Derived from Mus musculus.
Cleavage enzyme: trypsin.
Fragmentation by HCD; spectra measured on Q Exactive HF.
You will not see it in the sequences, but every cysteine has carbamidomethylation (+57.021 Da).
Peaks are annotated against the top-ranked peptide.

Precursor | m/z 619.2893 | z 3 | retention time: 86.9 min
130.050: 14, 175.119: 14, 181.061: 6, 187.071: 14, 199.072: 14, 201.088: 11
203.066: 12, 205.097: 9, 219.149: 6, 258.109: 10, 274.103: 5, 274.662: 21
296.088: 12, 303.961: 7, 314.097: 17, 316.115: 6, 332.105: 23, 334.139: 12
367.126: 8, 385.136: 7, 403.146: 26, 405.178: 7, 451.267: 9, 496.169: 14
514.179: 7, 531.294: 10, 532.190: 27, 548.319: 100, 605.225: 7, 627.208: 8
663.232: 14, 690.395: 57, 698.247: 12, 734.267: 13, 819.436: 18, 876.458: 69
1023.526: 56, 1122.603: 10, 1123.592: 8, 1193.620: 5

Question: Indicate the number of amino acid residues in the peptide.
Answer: Number of residues: 17.

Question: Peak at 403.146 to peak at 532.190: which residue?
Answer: They sit 129.044 apart, and that matches glutamate (E) (residue mass 129.043).

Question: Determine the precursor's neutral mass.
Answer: Neutral mass: 1854.846 Da; formula: (m/z − 1.00728) × 3.

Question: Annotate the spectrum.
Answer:
175.119 y1 +R
451.267 y3 +YL
548.319 y4 +P
274.662 y4^2+
690.395 y6 +AA
819.436 y7 +E
876.458 y8 +G
1023.526 y9 +F
1122.603 y10 +V
130.050 b1 +(ac)-S
332.105 b3 +SD
403.146 b4 +A
532.190 b5 +E
663.232 b6 +M
734.267 b7 +A
531.294 y4-NH3
199.072 b2-H2O
314.097 b3-H2O
385.136 b4-H2O
514.179 b5-H2O
187.071 internal DA
201.088 internal AE
203.066 internal SD
205.097 internal FG
258.109 internal GEA
274.103 internal SDA
316.115 internal DAE
334.139 internal FGE
405.178 internal FGEA

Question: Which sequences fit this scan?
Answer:
#1 (ac)-SSDAEMAVFGEAAPYLR, probability 99%

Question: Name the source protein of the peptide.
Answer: Myosin-2 (Myh2, G3UW82), residues 2 to 18; it is shared, with other genes numbering 2.

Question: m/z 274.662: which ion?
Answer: The peak at m/z 274.662 is assigned to y4^2+, which represents the last 4 residues (PYLR), charge 2+.

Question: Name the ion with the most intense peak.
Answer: At m/z 548.319 the ion is y4, which denotes the last 4 residues (PYLR), charge 1+.